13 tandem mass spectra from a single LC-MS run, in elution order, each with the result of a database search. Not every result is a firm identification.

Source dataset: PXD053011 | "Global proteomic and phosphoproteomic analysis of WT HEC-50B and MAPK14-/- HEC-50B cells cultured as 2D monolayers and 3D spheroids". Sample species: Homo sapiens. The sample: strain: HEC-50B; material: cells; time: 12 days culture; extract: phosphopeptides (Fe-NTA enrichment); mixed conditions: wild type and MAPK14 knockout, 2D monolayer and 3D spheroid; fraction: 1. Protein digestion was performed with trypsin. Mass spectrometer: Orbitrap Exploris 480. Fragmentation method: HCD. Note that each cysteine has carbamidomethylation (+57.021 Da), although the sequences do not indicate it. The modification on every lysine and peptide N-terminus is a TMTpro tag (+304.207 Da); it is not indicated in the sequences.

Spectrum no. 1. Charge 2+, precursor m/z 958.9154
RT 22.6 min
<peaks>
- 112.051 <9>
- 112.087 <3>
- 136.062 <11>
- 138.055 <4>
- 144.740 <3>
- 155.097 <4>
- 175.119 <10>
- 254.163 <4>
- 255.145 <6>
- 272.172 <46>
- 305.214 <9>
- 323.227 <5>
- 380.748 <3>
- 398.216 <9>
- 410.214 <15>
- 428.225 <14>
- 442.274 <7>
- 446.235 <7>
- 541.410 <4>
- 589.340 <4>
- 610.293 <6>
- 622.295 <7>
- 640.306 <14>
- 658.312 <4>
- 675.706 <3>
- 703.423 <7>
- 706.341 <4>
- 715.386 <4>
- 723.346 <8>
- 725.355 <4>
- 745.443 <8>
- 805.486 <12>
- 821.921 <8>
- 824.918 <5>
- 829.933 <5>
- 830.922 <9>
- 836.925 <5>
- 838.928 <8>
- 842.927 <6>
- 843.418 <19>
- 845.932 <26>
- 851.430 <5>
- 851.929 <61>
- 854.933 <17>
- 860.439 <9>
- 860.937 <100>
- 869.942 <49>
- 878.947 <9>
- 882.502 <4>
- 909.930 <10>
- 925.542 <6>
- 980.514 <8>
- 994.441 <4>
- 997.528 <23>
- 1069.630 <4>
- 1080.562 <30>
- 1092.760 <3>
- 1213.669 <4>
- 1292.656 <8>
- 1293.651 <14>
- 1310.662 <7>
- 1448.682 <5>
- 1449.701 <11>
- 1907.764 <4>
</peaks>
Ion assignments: 112.087: R-NH3 immonium, 175.119: y1, 254.163: y2-H2O, 255.145: y2-NH3, 272.172: y2, 305.214: cleaved tag, 428.225: y4-H3PO4, 442.274: b1, 589.340: b2, 640.306: y6-H3PO4, 745.443: b3, 882.502: b4, 997.528: b5, 1080.562: b6-H3PO4, 1292.656: b8-H3PO4, 1293.651: b8-H3PO4 13C
First choice: HFRHDT[+79.9663]PDSS[+79.9663]PR as its M+1 isotope, fairly confident
Modified residues: phosphorylation on T6 and phosphorylation on S10 | Theoretical neutral mass: 1914.8100 Da | Precursor neutral mass: 1915.816 Da (M+1 peak)

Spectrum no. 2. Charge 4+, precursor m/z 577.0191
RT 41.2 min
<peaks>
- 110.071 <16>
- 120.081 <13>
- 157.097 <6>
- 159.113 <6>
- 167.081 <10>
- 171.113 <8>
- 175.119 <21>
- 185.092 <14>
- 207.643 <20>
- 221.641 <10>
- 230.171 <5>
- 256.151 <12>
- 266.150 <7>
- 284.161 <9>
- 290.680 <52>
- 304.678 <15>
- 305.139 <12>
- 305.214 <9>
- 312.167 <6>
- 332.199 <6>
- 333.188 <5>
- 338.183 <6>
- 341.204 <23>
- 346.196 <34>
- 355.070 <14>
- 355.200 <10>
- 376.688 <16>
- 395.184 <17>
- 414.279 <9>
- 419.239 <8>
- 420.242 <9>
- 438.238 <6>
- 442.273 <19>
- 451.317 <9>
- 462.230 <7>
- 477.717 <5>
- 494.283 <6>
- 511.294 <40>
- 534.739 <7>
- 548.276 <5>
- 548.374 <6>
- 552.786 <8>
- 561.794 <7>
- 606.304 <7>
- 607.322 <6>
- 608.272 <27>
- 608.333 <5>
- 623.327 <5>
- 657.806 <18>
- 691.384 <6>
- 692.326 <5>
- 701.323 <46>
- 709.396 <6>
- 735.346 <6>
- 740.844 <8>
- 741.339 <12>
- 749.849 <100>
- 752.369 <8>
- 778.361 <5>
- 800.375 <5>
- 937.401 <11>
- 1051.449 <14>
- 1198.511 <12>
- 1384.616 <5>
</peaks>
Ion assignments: 110.071: H immonium, 120.081: F immonium, 157.097: internal-PS-CO, 167.081: internal-PS-H2O, 175.119: y1, 185.092: internal-PS, 221.641: b1²⁺, 256.151: b2-H3PO4²⁺, 266.150: internal-PSV-H2O, 284.161: internal-PSV, 304.678: b3-H3PO4²⁺, 305.139: b2²⁺, 305.214: cleaved tag, 312.167: y4²⁺, 338.183: y2, 355.200: b4-H3PO4²⁺, 376.688: y5²⁺, 395.184: b4-H2O²⁺, 414.279: a1, 442.273: b1, 477.717: y7²⁺, 494.283: y3, 511.294: b2-H3PO4, 534.739: y8²⁺, 606.304: y4-NH3, 608.272: y9²⁺, 623.327: y4, 657.806: y10²⁺, 701.323: y11²⁺, 709.396: b4-H3PO4, 735.346: y5-NH3, 740.844: y12-H2O²⁺, 741.339: y12-NH3²⁺, 749.849: y12²⁺, 752.369: y5, 800.375: y13²⁺, 937.401: y7-NH3, 1051.449: y8-NH3, 1198.511: y9-NH3, 1384.616: y11-NH3
First choice: HS[+79.9663]PTPSVFNSDEERYR, confident
Modified residues: phosphorylation on S2 | Theoretical neutral mass: 2304.0497 Da | Precursor neutral mass: 2304.047 Da

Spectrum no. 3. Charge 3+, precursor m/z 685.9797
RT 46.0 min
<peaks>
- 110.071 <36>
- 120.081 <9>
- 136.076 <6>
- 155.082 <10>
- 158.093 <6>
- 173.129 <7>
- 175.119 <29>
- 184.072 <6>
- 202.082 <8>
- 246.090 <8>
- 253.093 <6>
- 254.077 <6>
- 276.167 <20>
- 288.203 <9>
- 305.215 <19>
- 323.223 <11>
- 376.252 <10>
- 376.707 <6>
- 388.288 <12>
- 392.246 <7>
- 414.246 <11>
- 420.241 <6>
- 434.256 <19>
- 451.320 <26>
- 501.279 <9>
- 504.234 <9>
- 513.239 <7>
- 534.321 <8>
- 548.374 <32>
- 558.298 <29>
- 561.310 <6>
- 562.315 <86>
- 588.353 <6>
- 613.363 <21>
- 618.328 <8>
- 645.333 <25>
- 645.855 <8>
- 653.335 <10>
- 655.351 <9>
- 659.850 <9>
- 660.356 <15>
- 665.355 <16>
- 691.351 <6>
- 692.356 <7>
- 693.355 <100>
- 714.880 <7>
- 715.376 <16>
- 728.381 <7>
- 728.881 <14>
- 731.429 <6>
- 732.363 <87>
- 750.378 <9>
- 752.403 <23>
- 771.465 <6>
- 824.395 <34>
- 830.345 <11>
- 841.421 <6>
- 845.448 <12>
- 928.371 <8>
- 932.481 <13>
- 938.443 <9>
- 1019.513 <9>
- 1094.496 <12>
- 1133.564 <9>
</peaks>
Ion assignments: 158.093: y1-NH3, 175.119: y1, 184.072: internal-NS-H2O, 202.082: internal-NS, 246.090: internal-MN, 288.203: y2, 305.215: cleaved tag, 414.246: y4-H3PO4, 434.256: b1, 501.279: y5-H3PO4, 534.321: a2, 558.298: y6-H3PO4, 562.315: b2, 645.333: y7-H3PO4, 665.355: a3, 693.355: b3, 732.363: y8-H3PO4, 824.395: b4, 830.345: y8, 845.448: y9-H3PO4, 932.481: y10-H3PO4, 938.443: b5, 1019.513: y11-H3PO4, 1094.496: b7-H2O, 1133.564: y12-H3PO4
First choice: EQMMNSSISSGSGS[+79.9663]LR as its M+1 isotope, fairly confident; else EQMMNSSISSGS[+79.9663]GSLR as its M+1 isotope, doubtful
These differ only in where the modification sits.
Modified residues: phosphorylation on S14 | Theoretical neutral mass: 2053.9134 Da | Precursor neutral mass: 2054.917 Da (M+1 peak)

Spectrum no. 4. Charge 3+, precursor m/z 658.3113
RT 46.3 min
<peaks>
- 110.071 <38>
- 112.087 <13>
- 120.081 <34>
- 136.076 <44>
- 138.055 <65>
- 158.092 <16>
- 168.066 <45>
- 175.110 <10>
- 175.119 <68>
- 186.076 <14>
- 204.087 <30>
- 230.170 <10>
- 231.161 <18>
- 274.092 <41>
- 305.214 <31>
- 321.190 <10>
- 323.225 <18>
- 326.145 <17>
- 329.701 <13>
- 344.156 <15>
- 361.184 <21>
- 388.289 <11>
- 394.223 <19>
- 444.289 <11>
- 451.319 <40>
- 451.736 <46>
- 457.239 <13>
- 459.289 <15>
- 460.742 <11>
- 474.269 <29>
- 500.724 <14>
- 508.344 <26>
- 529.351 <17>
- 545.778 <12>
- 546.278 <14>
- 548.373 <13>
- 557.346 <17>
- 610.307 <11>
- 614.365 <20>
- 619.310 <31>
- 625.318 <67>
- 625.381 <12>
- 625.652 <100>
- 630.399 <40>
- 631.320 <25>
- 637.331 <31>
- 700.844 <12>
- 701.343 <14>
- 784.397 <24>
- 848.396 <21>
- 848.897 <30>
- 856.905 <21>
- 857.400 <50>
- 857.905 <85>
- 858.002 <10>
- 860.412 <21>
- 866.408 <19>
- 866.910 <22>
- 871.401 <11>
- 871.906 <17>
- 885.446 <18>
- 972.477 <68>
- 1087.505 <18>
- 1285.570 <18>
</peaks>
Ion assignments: 112.087: R-NH3 immonium, 120.081: F immonium, 136.076: Y immonium, 158.092: y1-NH3, 175.119: y1, 231.161: b1²⁺, 305.214: cleaved tag, 329.701: b3-H3PO4²⁺, 344.156: y3-NH3, 361.184: y3, 394.223: b4-H3PO4²⁺, 451.736: b5-H3PO4²⁺, 457.239: y4-NH3, 474.269: y4, 500.724: b5²⁺, 545.778: b7-H3PO4²⁺, 546.278: b7-H3PO4²⁺ 13C, 625.318: prec-H3PO4³⁺, 625.652: prec-H3PO4³⁺ 13C, 637.331: y5, 700.844: b9-H3PO4²⁺, 701.343: b9-H3PO4²⁺ 13C, 784.397: y6, 885.446: y7, 972.477: y8, 1087.505: y9, 1285.570: y11-H3PO4
First choice: RQS[+79.9663]EDSTFYLGER as its M+1 isotope, confident
Modified residues: phosphorylation on S3 | Theoretical neutral mass: 1970.9060 Da | Precursor neutral mass: 1971.912 Da (M+1 peak)

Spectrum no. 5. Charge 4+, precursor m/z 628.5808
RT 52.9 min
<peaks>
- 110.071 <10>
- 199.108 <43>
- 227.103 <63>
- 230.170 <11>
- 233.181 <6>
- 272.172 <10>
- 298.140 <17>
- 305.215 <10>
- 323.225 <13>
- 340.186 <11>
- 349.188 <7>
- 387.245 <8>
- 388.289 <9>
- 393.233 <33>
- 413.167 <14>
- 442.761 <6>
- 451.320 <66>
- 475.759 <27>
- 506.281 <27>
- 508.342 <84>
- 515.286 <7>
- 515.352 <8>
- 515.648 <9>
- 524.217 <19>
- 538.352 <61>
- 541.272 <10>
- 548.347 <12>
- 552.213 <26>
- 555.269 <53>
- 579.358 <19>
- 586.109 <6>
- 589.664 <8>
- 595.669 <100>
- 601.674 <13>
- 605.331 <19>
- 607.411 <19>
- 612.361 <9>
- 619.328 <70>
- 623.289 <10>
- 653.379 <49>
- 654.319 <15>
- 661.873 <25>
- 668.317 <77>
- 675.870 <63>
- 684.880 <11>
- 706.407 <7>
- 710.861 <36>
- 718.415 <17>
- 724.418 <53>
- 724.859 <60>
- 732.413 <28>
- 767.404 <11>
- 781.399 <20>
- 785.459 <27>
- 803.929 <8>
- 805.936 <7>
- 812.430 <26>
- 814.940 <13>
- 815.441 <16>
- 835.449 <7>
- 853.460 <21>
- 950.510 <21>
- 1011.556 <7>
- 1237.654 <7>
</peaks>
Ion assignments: 199.108: internal-PE-CO, 227.103: internal-PE, 298.140: internal-PEA, 305.215: cleaved tag, 340.186: internal-PEL, 393.233: b5-H3PO4²⁺, 413.167: internal-PEAD, 451.320: y1, 475.759: y6²⁺, 506.281: b7-H3PO4²⁺, 538.352: y2, 548.347: b2, 555.269: b7²⁺, 619.328: b9-H3PO4²⁺, 653.379: y3, 668.317: b9²⁺, 675.870: b10-H3PO4²⁺, 706.407: y4-H2O, 724.418: y4, 724.859: b10²⁺, 732.413: b11-H3PO4²⁺, 781.399: b11²⁺, 785.459: b5-H3PO4, 805.936: y12-H2O²⁺, 814.940: y12²⁺, 815.441: y12²⁺ 13C, 835.449: y5-H2O, 853.460: y5, 950.510: y6, 1011.556: b7-H3PO4, 1237.654: b9-H3PO4
First choice: SRPAS[+79.9663]PEPELLPEADSK, confident
Modified residues: phosphorylation on S5 | Theoretical neutral mass: 2510.2915 Da | Precursor neutral mass: 2510.294 Da

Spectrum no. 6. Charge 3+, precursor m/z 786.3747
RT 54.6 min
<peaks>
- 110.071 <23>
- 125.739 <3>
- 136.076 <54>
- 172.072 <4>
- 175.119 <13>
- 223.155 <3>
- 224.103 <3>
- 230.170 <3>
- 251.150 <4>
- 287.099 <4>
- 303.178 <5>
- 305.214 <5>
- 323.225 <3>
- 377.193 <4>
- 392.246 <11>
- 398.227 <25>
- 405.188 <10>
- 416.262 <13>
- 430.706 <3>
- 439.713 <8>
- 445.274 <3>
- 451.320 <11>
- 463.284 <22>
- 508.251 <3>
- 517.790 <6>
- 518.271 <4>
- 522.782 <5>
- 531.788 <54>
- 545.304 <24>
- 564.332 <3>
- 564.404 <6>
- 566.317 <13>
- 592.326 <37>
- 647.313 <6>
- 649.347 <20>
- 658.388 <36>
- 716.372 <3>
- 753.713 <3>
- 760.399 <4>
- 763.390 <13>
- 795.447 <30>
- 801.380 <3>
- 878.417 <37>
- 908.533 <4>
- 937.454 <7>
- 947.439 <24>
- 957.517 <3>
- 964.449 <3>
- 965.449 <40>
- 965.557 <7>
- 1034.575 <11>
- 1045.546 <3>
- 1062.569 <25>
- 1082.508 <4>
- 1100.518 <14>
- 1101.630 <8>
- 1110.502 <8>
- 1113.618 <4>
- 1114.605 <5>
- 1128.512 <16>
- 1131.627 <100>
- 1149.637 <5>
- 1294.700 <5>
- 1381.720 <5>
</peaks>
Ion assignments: 110.071: H immonium, 136.076: Y immonium, 172.072: internal-GN, 175.119: y1, 223.155: internal-IH-CO, 251.150: internal-IH, 287.099: internal-GND, 303.178: y2, 305.214: cleaved tag, 392.246: b1, 398.227: y6²⁺, 416.262: y3, 445.274: b2-H2O, 463.284: b2, 517.790: y9-H3PO4²⁺, 545.304: y4, 564.332: a3, 566.317: y10-H3PO4²⁺, 592.326: b3, 649.347: b4, 658.388: y5, 753.713: prec-H3PO4³⁺, 763.390: b5, 795.447: y6, 801.380: b13-H3PO4²⁺, 878.417: b6, 908.533: y7, 937.454: a7, 947.439: b7-H2O, 965.449: b7, 965.557: y8, 1034.575: y9-H3PO4, 1100.518: a8, 1110.502: b8-H2O, 1128.512: b8, 1131.627: y10-H3PO4, 1294.700: y11-H3PO4, 1381.720: y12-H3PO4
First choice: SAEGNDSYPS[+79.9663]GIHLELQR, confident
Modified residues: phosphorylation on S10 | Theoretical neutral mass: 2356.1021 Da | Precursor neutral mass: 2356.102 Da

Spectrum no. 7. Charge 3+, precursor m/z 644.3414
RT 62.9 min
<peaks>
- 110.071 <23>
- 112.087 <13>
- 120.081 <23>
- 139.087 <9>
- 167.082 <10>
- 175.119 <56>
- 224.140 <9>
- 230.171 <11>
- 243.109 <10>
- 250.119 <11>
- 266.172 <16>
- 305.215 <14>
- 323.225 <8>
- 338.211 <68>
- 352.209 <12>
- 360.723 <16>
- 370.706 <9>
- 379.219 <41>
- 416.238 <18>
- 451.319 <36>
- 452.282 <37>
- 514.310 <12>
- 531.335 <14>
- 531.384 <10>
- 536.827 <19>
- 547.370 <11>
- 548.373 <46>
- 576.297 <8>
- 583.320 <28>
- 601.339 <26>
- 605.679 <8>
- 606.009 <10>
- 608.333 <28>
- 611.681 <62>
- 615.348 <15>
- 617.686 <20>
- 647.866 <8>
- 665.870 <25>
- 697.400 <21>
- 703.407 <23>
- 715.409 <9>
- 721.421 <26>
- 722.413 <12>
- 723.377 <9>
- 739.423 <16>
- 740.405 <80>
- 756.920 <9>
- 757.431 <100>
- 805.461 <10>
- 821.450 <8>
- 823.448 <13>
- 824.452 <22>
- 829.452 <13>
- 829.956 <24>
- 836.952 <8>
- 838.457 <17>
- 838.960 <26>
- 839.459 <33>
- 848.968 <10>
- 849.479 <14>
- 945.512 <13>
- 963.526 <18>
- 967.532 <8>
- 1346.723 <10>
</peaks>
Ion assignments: 112.087: R-NH3 immonium, 120.081: F immonium, 175.119: y1, 243.109: internal-QN, 266.172: y4²⁺, 305.215: cleaved tag, 370.706: y6-NH3²⁺, 379.219: y6²⁺, 452.282: b1, 514.310: y4-NH3, 531.335: y4, 583.320: internal-PESLR, 608.333: b3-H3PO4, 611.681: prec-H3PO4³⁺, 647.866: y11-H3PO4²⁺, 721.421: b4-H3PO4, 739.423: y6-H2O, 740.405: y6-NH3, 757.431: y6, 829.956: b12-H3PO4²⁺, 849.479: b5-H3PO4, 963.526: b6-H3PO4, 967.532: y8-NH3
First choice: FSS[+79.9663]LQNIPESLRR, fairly confident; else FS[+79.9663]SLQNIPESLRR, doubtful
These differ only in where the modification sits.
Modified residues: phosphorylation on S3 | Theoretical neutral mass: 1929.9998 Da | Precursor neutral mass: 1930.002 Da

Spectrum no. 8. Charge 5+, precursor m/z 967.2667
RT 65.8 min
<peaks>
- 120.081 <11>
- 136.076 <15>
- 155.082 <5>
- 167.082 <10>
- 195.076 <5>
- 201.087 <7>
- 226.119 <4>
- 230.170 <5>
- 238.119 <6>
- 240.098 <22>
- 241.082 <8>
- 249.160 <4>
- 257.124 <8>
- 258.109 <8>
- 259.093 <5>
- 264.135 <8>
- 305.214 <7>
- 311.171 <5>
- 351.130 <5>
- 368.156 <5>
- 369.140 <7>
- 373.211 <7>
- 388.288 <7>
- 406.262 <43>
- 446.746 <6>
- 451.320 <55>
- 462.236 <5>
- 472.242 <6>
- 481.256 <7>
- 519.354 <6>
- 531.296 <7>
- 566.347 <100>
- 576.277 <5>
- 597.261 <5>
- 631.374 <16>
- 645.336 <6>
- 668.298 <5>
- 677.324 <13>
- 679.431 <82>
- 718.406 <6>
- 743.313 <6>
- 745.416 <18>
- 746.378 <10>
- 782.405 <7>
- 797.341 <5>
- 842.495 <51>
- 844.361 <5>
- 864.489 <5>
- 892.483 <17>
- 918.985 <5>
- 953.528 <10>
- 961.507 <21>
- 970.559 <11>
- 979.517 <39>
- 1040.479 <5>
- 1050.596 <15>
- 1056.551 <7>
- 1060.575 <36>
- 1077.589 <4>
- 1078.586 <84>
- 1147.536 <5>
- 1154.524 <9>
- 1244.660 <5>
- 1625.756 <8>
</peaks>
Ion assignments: no assignments
First choice: not identified
Precursor neutral mass: 4831.297 Da

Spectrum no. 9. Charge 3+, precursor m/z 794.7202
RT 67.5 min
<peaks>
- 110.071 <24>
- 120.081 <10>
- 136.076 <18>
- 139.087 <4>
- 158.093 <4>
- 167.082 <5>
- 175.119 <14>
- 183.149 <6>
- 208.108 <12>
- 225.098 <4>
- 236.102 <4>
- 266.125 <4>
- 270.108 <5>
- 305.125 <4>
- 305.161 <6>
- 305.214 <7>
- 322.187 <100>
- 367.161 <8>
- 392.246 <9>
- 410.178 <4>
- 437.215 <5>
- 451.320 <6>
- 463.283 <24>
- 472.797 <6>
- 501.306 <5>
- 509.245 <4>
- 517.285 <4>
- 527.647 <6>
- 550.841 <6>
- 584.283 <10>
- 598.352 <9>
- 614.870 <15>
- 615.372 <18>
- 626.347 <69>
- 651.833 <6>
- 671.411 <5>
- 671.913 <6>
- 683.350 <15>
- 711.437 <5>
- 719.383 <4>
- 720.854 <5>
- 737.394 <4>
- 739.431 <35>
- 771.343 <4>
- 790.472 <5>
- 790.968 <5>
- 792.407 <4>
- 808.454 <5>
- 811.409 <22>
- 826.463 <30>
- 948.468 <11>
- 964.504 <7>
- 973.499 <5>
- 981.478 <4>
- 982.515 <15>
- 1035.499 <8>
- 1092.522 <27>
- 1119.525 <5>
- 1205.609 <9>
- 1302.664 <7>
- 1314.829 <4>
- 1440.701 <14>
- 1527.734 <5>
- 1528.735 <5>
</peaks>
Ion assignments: 110.071: H immonium, 120.081: F immonium, 136.076: Y immonium, 158.093: y1-NH3, 175.119: y1, 225.098: internal-SH, 266.125: internal-HQ, 305.161: y2-NH3, 305.214: cleaved tag, 322.187: y2, 392.246: b1, 410.178: internal-GSHQ, 437.215: y3, 463.283: b2, 509.245: y8-H2O²⁺, 584.283: y4, 598.352: a3, 626.347: b3, 651.833: y11²⁺, 683.350: y5, 711.437: a4, 739.431: b4, 808.454: b5-H2O, 811.409: y6, 826.463: b5, 948.468: y7, 982.515: b7-H3PO4, 1035.499: y8, 1092.522: y9, 1205.609: y10, 1302.664: y11
First choice: SAYISSS[+79.9663]PLGSHQVFDFR, fairly confident; else SAYISS[+79.9663]SPLGSHQVFDFR, doubtful
These differ only in where the modification sits.
Modified residues: phosphorylation on S7 | Theoretical neutral mass: 2381.1378 Da | Precursor neutral mass: 2381.139 Da

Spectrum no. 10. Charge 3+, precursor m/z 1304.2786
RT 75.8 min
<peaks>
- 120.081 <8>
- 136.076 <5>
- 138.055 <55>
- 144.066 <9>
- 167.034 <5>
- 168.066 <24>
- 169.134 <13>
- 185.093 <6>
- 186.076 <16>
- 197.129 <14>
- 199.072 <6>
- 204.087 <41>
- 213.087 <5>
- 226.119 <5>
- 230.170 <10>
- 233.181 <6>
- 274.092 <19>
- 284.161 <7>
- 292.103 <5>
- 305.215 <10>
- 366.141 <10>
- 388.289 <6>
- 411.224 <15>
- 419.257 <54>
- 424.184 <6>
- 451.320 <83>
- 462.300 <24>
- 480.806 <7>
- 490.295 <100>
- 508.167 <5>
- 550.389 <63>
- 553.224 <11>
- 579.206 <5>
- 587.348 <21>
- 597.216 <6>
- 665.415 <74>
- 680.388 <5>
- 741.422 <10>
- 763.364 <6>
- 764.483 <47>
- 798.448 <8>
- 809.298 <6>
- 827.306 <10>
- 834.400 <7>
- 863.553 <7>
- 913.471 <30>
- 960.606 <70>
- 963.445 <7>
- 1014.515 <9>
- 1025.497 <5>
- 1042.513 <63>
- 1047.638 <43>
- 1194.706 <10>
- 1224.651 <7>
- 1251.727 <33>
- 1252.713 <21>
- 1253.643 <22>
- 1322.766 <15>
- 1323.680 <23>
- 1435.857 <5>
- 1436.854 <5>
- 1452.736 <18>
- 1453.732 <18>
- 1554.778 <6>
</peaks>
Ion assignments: 120.081: F immonium, 169.134: internal-PV-CO, 185.093: internal-SP, 197.129: internal-PV, 284.161: internal-SPV, 305.215: cleaved tag, 411.224: internal-EPLA, 419.257: b1, 424.184: internal-PPGGD, 451.320: y1, 462.300: a2, 480.806: y6²⁺, 490.295: b2, 550.389: y2, 553.224: internal-PPGGDE, 587.348: b3, 665.415: y3, 741.422: b5, 764.483: y4, 798.448: b6, 863.553: y5, 913.471: b7, 960.606: y6, 1014.515: a8, 1042.513: b8, 1047.638: y7, 1194.706: y8, 1251.727: y9, 1322.766: y10, 1323.680: b11, 1435.857: y11, 1436.854: y11 13C, 1452.736: b12, 1453.732: b12 13C
First choice: NAPPGGDEPLAETES[+79.9663]ES[+79.9663]EAELAGFSPVVDVK as its M+1 isotope, leaning; else NAPPGGDEPLAET[+79.9663]ESES[+79.9663]EAELAGFSPVVDVK as its M+1 isotope, doubtful; else NAPPGGDEPLAET[+79.9663]ES[+79.9663]ESEAELAGFSPVVDVK as its M+1 isotope, doubtful
These differ only in where the modification sits.
Precursor neutral mass: 3909.814 Da (M+1 peak)

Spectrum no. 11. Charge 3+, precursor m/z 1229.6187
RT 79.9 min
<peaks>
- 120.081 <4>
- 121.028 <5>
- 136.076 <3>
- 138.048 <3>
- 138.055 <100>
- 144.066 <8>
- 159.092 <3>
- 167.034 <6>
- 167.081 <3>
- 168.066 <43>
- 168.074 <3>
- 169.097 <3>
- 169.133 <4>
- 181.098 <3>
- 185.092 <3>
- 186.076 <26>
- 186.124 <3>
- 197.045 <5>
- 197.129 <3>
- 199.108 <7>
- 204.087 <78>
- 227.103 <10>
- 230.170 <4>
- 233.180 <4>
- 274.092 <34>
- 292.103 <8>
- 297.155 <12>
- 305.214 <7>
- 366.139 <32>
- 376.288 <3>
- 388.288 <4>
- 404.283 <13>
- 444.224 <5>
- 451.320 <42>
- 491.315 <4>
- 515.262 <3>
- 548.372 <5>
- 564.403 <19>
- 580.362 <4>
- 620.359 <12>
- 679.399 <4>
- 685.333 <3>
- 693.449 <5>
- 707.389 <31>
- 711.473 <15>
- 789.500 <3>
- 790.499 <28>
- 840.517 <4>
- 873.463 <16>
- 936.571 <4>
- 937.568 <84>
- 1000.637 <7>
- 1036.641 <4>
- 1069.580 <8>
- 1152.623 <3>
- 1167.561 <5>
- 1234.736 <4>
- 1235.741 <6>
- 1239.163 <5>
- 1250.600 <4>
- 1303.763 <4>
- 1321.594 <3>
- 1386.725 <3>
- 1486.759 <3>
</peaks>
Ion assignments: 120.081: F immonium, 297.155: internal-PAQ, 305.214: cleaved tag, 376.288: a1, 404.283: b1, 444.224: internal-PAQF, 451.320: y1, 491.315: b2, 515.262: internal-PAQFA, 564.403: y2, 620.359: b3, 679.399: a4, 707.389: b4, 711.473: y3, 840.517: y4, 873.463: b6-H3PO4, 937.568: y5, 1036.641: y6, 1069.580: b8-H3PO4, 1167.561: b8, 1234.736: y8, 1235.741: y8 13C, 1250.600: b9-H2O, 1303.763: y9-H3PO4, 1486.759: b12-H3PO4
First choice: VSESPS[+79.9663]PVTTNTPAQFASVS[+79.9663]PTVPEFLK as its M+1 isotope, fairly confident; else VSESPS[+79.9663]PVTTNTPAQFAS[+79.9663]VSPTVPEFLK as its M+1 isotope, doubtful
These differ only in where the modification sits.
Modified residues: phosphorylation on S6 and phosphorylation on S20 | Theoretical neutral mass: 3684.8226 Da | Precursor neutral mass: 3685.834 Da (M+1 peak)

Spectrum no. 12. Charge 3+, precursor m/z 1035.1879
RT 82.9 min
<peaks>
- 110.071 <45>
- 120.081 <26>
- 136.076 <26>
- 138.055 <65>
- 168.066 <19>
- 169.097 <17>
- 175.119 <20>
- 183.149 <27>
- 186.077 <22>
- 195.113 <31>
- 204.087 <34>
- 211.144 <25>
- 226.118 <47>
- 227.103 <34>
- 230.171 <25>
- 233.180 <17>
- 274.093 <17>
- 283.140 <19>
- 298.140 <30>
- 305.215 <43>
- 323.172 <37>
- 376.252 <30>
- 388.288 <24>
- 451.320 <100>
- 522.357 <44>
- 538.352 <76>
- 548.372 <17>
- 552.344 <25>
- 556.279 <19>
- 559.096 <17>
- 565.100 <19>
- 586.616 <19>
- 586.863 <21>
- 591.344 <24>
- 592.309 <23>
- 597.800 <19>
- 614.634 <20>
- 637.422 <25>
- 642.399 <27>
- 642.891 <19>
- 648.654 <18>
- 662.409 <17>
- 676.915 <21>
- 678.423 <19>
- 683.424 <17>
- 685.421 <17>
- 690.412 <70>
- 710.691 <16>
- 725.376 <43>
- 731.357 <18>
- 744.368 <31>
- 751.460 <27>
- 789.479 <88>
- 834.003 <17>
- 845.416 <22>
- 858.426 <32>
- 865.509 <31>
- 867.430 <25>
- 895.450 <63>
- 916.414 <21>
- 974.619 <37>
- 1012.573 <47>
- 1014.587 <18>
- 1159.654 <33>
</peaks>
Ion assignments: 110.071: H immonium, 120.081: F immonium, 136.076: Y immonium, 305.215: cleaved tag, 376.252: b1, 451.320: y1, 538.352: y2, 637.422: y3, 725.376: b4, 751.460: y4, 865.509: y5, 867.430: b13-H3PO4²⁺, 895.450: b6-H3PO4, 916.414: b13²⁺, 1012.573: y6, 1159.654: y7
First choice: AYGETS[+79.9663]PHTFQLDLFFNNVSK, fairly confident; else AYGET[+79.9663]SPHTFQLDLFFNNVSK, doubtful
These differ only in where the modification sits.
Modified residues: phosphorylation on S6 | Theoretical neutral mass: 3102.5349 Da | Precursor neutral mass: 3102.542 Da

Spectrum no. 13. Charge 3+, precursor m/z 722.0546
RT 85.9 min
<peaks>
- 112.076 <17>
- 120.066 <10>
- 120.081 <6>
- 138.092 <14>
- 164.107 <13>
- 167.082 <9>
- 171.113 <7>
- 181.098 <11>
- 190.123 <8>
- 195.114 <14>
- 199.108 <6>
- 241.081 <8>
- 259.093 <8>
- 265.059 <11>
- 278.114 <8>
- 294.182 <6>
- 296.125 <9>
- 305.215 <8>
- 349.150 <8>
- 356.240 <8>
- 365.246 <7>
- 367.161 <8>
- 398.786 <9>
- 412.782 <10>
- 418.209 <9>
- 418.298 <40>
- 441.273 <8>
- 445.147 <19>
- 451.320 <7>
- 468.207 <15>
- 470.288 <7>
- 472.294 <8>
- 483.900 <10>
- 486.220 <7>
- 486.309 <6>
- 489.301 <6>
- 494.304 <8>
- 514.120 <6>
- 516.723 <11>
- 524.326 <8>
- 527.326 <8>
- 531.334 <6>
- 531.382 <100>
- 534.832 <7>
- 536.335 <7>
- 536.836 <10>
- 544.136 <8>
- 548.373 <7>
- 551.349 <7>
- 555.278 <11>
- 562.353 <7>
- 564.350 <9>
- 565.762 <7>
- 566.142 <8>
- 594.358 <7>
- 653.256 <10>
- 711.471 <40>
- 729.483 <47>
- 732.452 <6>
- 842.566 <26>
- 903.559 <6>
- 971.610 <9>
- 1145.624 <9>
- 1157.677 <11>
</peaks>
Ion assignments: 120.066: y1, 305.215: cleaved tag, 418.298: b1, 531.382: b2, 555.278: y6-H3PO4, 653.256: y6, 711.471: b4-H2O, 729.483: b4, 842.566: b5, 971.610: b6, 1157.677: b8
First choice: IIPTLEEGLQLPS[+79.9663]PTAT, fairly confident; else IIPTLEEGLQLPSPT[+79.9663]AT, doubtful
These differ only in where the modification sits.
Modified residues: phosphorylation on S13 | Theoretical neutral mass: 2163.1401 Da | Precursor neutral mass: 2163.142 Da